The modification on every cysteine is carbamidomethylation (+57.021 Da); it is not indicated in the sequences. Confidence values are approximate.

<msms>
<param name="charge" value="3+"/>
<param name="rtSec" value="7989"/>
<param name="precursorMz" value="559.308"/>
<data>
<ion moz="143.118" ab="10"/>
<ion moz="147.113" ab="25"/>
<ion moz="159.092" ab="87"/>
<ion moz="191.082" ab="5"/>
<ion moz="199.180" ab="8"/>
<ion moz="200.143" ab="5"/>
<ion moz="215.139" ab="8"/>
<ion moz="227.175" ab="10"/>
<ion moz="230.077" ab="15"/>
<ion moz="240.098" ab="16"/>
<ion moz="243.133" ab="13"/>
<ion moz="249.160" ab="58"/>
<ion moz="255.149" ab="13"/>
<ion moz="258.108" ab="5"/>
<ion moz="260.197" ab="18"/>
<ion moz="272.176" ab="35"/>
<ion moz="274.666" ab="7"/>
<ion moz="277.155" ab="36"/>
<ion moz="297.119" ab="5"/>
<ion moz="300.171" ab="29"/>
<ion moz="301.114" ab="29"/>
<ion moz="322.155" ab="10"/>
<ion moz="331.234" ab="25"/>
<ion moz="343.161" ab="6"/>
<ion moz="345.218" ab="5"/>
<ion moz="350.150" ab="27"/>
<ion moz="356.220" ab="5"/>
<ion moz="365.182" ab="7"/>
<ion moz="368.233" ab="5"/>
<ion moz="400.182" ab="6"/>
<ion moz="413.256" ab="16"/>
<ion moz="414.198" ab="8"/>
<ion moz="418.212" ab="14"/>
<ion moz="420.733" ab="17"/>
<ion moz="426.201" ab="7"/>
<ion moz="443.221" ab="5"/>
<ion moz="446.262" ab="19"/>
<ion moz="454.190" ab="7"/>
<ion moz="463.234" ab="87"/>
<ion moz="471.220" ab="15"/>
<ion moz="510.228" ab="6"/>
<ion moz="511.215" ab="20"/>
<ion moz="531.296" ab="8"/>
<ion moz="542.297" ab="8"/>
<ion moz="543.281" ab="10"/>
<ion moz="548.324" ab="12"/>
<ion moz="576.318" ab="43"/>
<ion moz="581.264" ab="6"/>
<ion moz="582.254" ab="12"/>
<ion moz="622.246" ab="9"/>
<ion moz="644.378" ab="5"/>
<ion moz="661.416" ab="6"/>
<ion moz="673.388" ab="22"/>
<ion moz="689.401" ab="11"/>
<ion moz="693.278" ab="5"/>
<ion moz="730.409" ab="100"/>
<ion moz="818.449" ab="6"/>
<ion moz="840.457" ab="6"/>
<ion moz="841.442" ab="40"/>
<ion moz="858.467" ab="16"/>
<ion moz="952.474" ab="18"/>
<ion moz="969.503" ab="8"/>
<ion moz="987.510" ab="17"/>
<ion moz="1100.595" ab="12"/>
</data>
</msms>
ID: LYWLLEQGLNDAIK (99%)
Formula: C79H122N18O22
Theoretical neutral mass: 1674.8981 Da
Share of listed intensity explained: 82%
Backbone bonds with an ion: 11 of 13
Stretches of unproven order: L1-Y2, L9-N10
Interpreted peaks: 147.11 y1, 159.09 W immonium, 199.18 internal LL-28, 215.14 internal LE-28, 227.18 internal LL, 230.08 internal ND, 240.10 internal EQ-18, 243.13 internal LE, 249.16 a2, 258.11 internal EQ, 260.20 y2, 272.18 internal WL-28, 277.16 b2, 300.17 internal WL, 301.11 internal NDA, 322.16 internal YW-28, 331.23 y3, 343.16 internal LND, 350.15 internal YW, 356.22 internal LLE, 400.18 internal GLND, 413.26 internal WLL, 414.20 internal LNDA, 420.73 y8-18^2, 446.26 y4, 463.23 b3, 542.30 y5-18, 543.28 y5-17, 548.32 a4, 576.32 b4, 673.39 y6, 689.40 b5, 730.41 y7, 818.45 b6, 840.46 y8-18, 841.44 y8-17, 858.47 y8, 969.50 y9-18, 987.51 y9, 1100.60 y10

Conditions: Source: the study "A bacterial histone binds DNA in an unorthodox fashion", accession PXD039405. Whole cell extracts or sucrose-gradient fractions digested with LysC/trypsin (iST PreOmics kit); nano-LC C18 with DMSO/formic acid gradients; data-dependent positive mode on Q Exactive (HCD) or LTQ Orbitrap Velos (CID); MaxQuant label-free quantification. Digestion enzyme: trypsin. Fragmentation technique: HCD.